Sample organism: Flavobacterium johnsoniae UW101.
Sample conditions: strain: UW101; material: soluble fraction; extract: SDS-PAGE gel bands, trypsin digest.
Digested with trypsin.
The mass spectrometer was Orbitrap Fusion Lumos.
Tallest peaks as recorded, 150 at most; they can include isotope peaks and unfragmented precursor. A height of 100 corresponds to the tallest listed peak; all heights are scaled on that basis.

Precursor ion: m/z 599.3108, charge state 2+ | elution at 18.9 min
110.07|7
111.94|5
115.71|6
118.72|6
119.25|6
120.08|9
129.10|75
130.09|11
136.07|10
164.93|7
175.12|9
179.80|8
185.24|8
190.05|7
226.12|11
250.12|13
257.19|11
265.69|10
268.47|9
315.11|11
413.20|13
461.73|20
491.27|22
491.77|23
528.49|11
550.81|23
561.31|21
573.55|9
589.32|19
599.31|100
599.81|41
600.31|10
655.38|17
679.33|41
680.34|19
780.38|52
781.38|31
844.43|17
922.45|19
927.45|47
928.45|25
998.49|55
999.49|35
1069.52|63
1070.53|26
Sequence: KAAFTGSTTTGR [99%]
Modified residues: none
Precursor mass error: -6.6 ppm
Explained intensity: 56%
Taxon: Flavobacterium johnsoniae
Neutral mass: 1196.607 Da
Specificity: one end was not made by the enzyme
Order taken from the database: G6-G11
Assignments:
120.08,imm. F
175.12,y1
599.31,prec 2+
599.81,prec 2+ isotope
600.31,prec 2+ 2nd isotope
679.33,y7
680.34,y7 isotope
780.38,y8
781.38,y8 isotope
927.45,y9
928.45,y9 isotope
998.49,y10
999.49,y10 isotope
1069.52,y11
1070.53,y11 isotope